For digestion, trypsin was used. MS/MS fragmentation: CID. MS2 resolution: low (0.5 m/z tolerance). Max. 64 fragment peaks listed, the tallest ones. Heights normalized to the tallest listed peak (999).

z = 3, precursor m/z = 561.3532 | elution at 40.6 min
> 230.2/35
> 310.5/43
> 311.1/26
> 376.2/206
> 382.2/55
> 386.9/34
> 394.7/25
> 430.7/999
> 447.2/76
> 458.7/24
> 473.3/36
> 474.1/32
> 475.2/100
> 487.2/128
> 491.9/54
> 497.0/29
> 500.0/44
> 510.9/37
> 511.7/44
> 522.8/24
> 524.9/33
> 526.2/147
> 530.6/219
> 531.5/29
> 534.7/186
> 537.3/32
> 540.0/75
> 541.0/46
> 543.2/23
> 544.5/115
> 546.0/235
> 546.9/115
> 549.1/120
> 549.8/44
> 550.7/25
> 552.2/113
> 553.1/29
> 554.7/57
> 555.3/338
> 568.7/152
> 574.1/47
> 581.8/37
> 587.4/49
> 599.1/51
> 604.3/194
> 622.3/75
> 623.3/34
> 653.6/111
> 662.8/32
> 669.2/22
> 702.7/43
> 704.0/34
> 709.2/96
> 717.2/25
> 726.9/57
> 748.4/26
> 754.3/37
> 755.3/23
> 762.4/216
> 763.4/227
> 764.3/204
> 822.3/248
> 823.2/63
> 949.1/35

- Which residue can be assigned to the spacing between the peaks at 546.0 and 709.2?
  gap=163.2; residue=tyrosine (Y); residue mass=163.1

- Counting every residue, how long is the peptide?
  A total of 9 residues.

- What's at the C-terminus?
  Lysine, written K.

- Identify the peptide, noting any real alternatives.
  1. [+229.1629]-K[+229.1629]TGDLYAVK[+229.1629]	99%

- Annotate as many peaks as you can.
  376.2: y1
430.7: b4²⁺
475.2: y2
487.2: b5²⁺
546.0: y3
546.9: y3+i
555.3: prec-H2O³⁺
568.7: b6²⁺
587.4: b1
604.3: b7²⁺
653.6: b8²⁺
709.2: y4
717.2: a3
822.3: y5
823.2: y5+i

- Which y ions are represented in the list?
  y1, y2, y3, y4 and y5.

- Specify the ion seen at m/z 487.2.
  For m/z 487.2, the assignment is b5²⁺: the first 5 residues (KTGDL), charge 2+.

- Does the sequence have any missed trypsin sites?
  Number missed: 1, directly after K1.